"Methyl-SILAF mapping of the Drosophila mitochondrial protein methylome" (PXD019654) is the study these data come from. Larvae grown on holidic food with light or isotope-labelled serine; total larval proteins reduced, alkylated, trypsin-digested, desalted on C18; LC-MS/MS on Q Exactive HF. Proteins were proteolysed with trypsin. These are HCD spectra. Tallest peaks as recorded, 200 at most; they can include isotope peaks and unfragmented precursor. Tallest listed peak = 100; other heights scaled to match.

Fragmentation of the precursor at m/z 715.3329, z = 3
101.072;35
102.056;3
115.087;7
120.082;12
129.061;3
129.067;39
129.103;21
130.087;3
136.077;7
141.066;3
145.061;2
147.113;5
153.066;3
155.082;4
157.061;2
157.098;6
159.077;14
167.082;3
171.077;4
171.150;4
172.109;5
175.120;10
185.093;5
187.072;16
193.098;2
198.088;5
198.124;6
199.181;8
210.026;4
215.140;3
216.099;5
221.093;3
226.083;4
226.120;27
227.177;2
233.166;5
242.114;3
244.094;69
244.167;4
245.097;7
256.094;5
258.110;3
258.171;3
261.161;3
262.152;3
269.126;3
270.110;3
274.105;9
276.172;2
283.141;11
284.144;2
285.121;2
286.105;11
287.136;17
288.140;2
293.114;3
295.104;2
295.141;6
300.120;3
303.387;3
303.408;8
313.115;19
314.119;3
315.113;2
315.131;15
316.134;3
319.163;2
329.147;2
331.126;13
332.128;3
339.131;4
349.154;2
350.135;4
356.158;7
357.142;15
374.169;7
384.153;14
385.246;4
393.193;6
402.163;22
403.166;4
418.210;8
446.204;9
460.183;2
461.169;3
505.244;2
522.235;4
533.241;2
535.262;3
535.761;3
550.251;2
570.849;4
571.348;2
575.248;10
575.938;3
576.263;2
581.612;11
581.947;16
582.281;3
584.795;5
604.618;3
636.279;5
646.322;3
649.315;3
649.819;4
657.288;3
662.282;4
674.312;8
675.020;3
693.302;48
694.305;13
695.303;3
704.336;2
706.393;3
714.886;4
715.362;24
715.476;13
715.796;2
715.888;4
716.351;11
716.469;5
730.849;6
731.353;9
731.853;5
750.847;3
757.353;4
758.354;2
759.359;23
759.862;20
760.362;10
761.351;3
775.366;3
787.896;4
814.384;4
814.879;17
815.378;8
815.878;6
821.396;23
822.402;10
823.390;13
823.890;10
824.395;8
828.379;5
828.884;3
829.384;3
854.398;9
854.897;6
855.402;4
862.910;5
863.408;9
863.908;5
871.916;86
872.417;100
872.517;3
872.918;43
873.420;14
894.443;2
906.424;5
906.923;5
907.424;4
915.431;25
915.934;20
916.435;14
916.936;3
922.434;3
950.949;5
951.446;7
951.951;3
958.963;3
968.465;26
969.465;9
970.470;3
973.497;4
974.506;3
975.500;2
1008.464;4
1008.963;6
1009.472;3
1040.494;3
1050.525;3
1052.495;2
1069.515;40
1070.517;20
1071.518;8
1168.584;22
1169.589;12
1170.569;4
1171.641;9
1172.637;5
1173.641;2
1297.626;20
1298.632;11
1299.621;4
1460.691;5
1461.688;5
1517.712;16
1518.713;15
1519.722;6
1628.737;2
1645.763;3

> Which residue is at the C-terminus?
Arginine (R)

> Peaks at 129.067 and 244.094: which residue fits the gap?
The gap amounts to 115.027; the matching residue is aspartate (D) at residue mass 115.027.

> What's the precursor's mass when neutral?
Taking the proton mass 1.00728 off the m/z and then multiplying by 3 gives 2142.977 Da.

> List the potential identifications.
GADASPQGYEVTFKGNEMSR, 99%

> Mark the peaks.
101.07,a(2)
102.06,immonium E
120.08,immonium F
129.07,b(2)
136.08,immonium Y
141.07,int. AS-H2O
157.10,int. SP-CO
159.08,int. AS
167.08,int. SP-H2O
175.12,y(1)
185.09,int. SP
187.07,int. AD
193.10,int. GY-CO
198.12,int. PQ-CO
216.10,a(3)
221.09,int. GY
226.08,b(3)-H2O
226.12,int. PQ
244.09,b(3)
245.10,b(3) isotope
256.09,int. DAS-H2O
258.11,int. ADA
262.15,y(2)
274.11,int. DAS
276.17,int. FK
283.14,int. PQG
284.14,int. PQG isotope
287.14,a(4)
288.14,a(4) isotope
293.11,int. YE
315.13,b(4)
316.13,b(4) isotope
332.13,int. GYE-H2O
349.15,int. QGY
350.14,int. GYE
374.17,a(5)
384.15,b(5)-H2O
393.19,y(3)
402.16,b(5)
403.17,b(5) isotope
446.20,int. PQGY
522.24,y(4)
535.26,y(9)^2+
535.76,y(9)^2+ isotope
575.25,int. PQGYE
584.80,y(10)^2+
636.28,y(5)
649.32,y(11)^2+
649.82,y(11)^2+ isotope
674.31,int. PQGYEV
693.30,y(6)
694.31,y(6) isotope
695.30,y(6) 2nd isotope
730.85,y(12)^2+
731.35,y(12)^2+ isotope
731.85,y(12)^2+ 2nd isotope
750.85,y(13)-NH3^2+
759.36,y(13)^2+
759.86,y(13)^2+ isotope
760.36,y(13)^2+ 2nd isotope
814.38,y(14)-H2O^2+
814.88,y(14)-NH3^2+
815.38,y(14)-NH3^2+ isotope
815.88,y(14)-NH3^2+ 2nd isotope
821.40,y(7)
822.40,y(7) isotope
823.39,y(14)^2+
823.89,y(14)^2+ isotope
824.40,y(14)^2+ 2nd isotope
862.91,y(15)-H2O^2+
863.41,y(15)-NH3^2+
863.91,y(15)-NH3^2+ isotope
871.92,y(15)^2+
872.42,y(15)^2+ isotope
872.92,y(15)^2+ 2nd isotope
873.42,y(15)^2+ 3rd isotope
906.42,y(16)-H2O^2+
906.92,y(16)-H2O^2+ isotope
907.42,y(16)-H2O^2+ 2nd isotope
915.43,y(16)^2+
915.93,y(16)^2+ isotope
916.44,y(16)^2+ 2nd isotope
916.94,y(16)^2+ 3rd isotope
950.95,y(17)^2+
951.45,y(8)-NH3
968.47,y(8)
969.47,y(8) isotope
970.47,y(8) 2nd isotope
1008.46,y(18)^2+
1008.96,y(18)^2+ isotope
1009.47,y(18)^2+ 2nd isotope
1052.50,y(9)-NH3
1069.52,y(9)
1070.52,y(9) isotope
1071.52,y(9) 2nd isotope
1168.58,y(10)
1169.59,y(10) isotope
1297.63,y(11)
1298.63,y(11) isotope
1460.69,y(12)
1461.69,y(12) isotope
1517.71,y(13)
1518.71,y(13) isotope
1519.72,y(13) 2nd isotope
1628.74,y(14)-NH3
1645.76,y(14)